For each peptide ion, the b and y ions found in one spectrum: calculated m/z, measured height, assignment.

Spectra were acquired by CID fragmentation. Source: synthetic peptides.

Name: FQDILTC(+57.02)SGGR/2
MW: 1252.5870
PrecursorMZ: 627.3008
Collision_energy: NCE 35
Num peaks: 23
232.140 2 y2
268.616 1 y5 2+
276.134 33 b2
289.162 8 y3
319.140 1 y6 2+
375.682 1 y7 2+
376.194 18 y4
391.161 34 b3
432.224 1 y8 2+
504.245 35 b4
536.225 33 y5
553.767 4 y10 2+
617.329 31 b5
637.272 78 y6
718.377 13 b6
750.356 100 y7
863.440 23 y8
878.408 7 b7
965.440 4 b8
978.467 100 y9
1022.461 1 b9
1079.483 1 b10
1106.526 1 y10

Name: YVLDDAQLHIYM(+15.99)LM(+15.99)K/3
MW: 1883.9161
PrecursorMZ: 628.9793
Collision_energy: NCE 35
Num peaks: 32
204.120 1 y3 2+
263.139 7 b2
294.148 1 y2
359.169 1 y5 2+
376.223 1 b3
407.232 1 y3
484.241 1 y7 2+
491.250 1 b4
528.261 1 b9 2+
540.783 1 y8 2+
554.268 1 y4
604.812 1 y9 2+
606.277 1 b5
640.331 2 y10 2+
666.335 1 b11 2+
677.314 1 b6
697.844 4 y11 2+
717.331 1 y5
755.357 7 y12 2+
796.395 1 b13 2+
805.373 1 b7
811.899 100 y13 2+
830.415 1 y6
861.434 3 y14 2+
918.457 1 b8
967.474 1 y7
1055.516 1 b9
1080.558 1 y8
1168.600 1 b10
1208.617 1 y9
1478.698 1 b12
1591.782 1 b13

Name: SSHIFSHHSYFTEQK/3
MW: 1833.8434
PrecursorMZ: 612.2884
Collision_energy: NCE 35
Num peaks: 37
175.071 1 b2
213.111 1 b4 2+
275.171 21 y2
312.130 28 b3
398.690 4 b7 2+
404.214 1 y3
408.200 1 y6 2+
425.214 20 b4
451.716 1 y7 2+
467.220 30 b8 2+
505.262 6 y4
510.736 31 b9 2+
520.246 57 y8 2+
572.283 8 b5
588.775 17 y9 2+
592.268 7 b10 2+
632.291 11 y10 2+
652.330 20 y5
659.315 4 b6
665.802 9 b11 2+
705.826 70 y11 2+
716.326 7 b12 2+
762.367 86 y12 2+
780.847 100 b13 2+
796.374 19 b7
815.393 25 y6
830.897 28 y13 2+
844.876 27 b14 2+
874.413 1 y14 2+
902.425 53 y7
933.433 5 b8
1020.465 2 b9
1039.484 9 y8
1176.543 1 y9
1183.528 1 b10
1263.575 1 y10
1330.596 3 b11

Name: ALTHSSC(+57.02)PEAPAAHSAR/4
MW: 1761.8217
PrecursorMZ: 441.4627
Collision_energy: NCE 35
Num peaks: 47
175.119 1 y1
181.100 1 y5 3+
185.128 2 b2
235.627 1 y4 2+
237.130 1 y7 3+
246.156 1 y2
255.637 1 b5 2+
260.809 1 y8 3+
271.146 1 y5 2+
286.176 1 b3
299.153 1 b6 2+
306.664 1 y6 2+
333.188 2 y3
336.174 75 y10 3+
355.191 11 y7 2+
379.169 17 b7 2+
389.517 3 y11 3+
390.709 16 y8 2+
423.235 1 b4
427.695 2 b8 2+
447.539 1 y13 3+
455.230 4 y9 2+
470.247 1 y4
492.216 3 b9 2+
493.225 1 y14 3+
503.757 100 y10 2+
506.565 1 b15 3+
510.267 1 b5
526.907 46 y15 3+
530.244 1 b16 3+
541.284 1 y5
564.602 3 y16 3+
583.772 1 y11 2+
597.299 2 b6
611.780 1 b12 2+
612.321 1 y6
627.288 1 y12 2+
647.298 1 b13 2+
670.804 1 y13 2+
709.374 1 y7
739.334 3 y14 2+
757.330 12 b7
759.344 1 b15 2+
780.411 1 y8
909.454 1 y9
983.425 1 b9
1054.462 1 b10

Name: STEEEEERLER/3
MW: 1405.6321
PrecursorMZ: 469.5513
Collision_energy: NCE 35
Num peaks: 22
175.119 5 y1
189.087 44 b2
209.126 1 y3 2+
287.177 9 y4 2+
304.162 2 y2
318.130 3 b3
351.698 100 y5 2+
447.172 6 b4
480.741 54 y7 2+
495.704 3 b8 2+
545.262 100 y8 2+
552.246 1 b9 2+
573.347 2 y4
576.215 2 b5
616.768 8 b10 2+
660.307 28 y10 2+
702.389 1 y5
705.257 2 b6
831.432 1 y6
834.300 1 b7
960.474 1 y7
990.401 1 b8

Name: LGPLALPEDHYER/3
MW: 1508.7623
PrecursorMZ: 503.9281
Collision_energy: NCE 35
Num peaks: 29
171.113 5 b2
175.119 3 y1
234.116 1 y3 2+
268.166 7 b3
302.646 4 y4 2+
304.162 2 y2
360.159 8 y5 2+
381.250 14 b4
424.680 10 y6 2+
452.287 31 b5
467.225 2 y3
473.207 57 y7 2+
522.280 1 b10 2+
529.749 100 y8 2+
565.267 90 y9 2+
565.371 90 b6
604.284 9 y4
621.809 30 y10 2+
662.424 1 b7
668.333 1 b12 2+
670.336 80 y11 2+
698.846 77 y12 2+
719.311 1 y5
791.466 1 b8
848.353 1 y6
906.493 1 b9
945.406 5 y7
1058.490 1 y8
1129.527 1 y9

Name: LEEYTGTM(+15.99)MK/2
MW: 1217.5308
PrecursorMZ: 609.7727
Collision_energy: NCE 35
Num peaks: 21
243.134 36 b2
278.153 3 y2
292.133 1 y5 2+
342.656 1 y6 2+
372.177 17 b3
424.188 1 y7 2+
425.189 9 y3
488.709 5 y8 2+
526.236 9 y4
535.240 20 b4
553.231 5 y9 2+
583.258 46 y5
636.288 11 b5
684.305 45 y6
693.309 4 b6
794.357 4 b7
847.369 44 y7
941.392 3 b8
976.411 100 y8
1072.433 4 b9
1105.454 4 y9

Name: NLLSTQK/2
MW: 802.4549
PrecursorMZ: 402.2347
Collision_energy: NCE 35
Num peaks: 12
147.113 1 y1
228.134 35 b2
275.171 1 y2
341.218 14 b3
345.213 3 y6 2+
376.219 4 y3
428.250 1 b4
463.251 27 y4
529.298 1 b5
576.335 100 y5
657.357 1 b6
689.419 1 y6

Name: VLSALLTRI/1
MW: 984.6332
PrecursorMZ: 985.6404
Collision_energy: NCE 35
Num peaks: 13
288.203 1 y2
300.192 3 b3
371.229 13 b4
389.251 4 y3
484.313 29 b5
502.335 8 y4
597.397 13 b6
615.419 8 y5
686.456 11 y6
698.445 5 b7
773.488 11 y7
854.546 100 b8
886.572 2 y8

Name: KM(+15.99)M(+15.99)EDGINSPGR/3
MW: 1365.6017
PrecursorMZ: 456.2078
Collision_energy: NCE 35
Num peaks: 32
165.100 3 y3 2+
175.119 13 y1
208.616 4 y4 2+
212.090 1 b3 2+
232.140 3 y2
265.638 29 y5 2+
276.138 1 b2
322.180 6 y6 2+
329.193 32 y3
334.125 4 b5 2+
350.690 4 y7 2+
362.636 10 b6 2+
408.204 6 y8 2+
416.225 27 y4
419.178 72 b7 2+
472.725 1 y9 2+
476.199 33 b8 2+
519.715 23 b9 2+
530.268 100 y5
546.243 3 y10 2+
552.216 3 b4
568.242 1 b10 2+
596.752 4 b11 2+
619.761 7 y11 2+
643.352 1 y6
667.243 4 b5
700.374 1 y7
724.264 20 b6
815.401 1 y8
837.348 21 b7
951.391 2 b8
1038.423 1 b9

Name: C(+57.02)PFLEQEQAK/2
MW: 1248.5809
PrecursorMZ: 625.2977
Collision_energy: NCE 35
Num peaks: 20
218.150 6 y2
258.091 9 b2
302.158 1 y5 2+
346.208 7 y3
405.159 41 b3
423.222 2 y7 2+
475.251 17 y4
496.756 27 y8 2+
518.243 31 b4
545.282 24 y9 2+
603.310 51 y5
647.286 12 b5
732.352 100 y6
775.344 6 b6
845.436 52 y7
904.387 9 b7
992.505 54 y8
1032.446 9 b8
1089.557 5 y9
1103.483 10 b9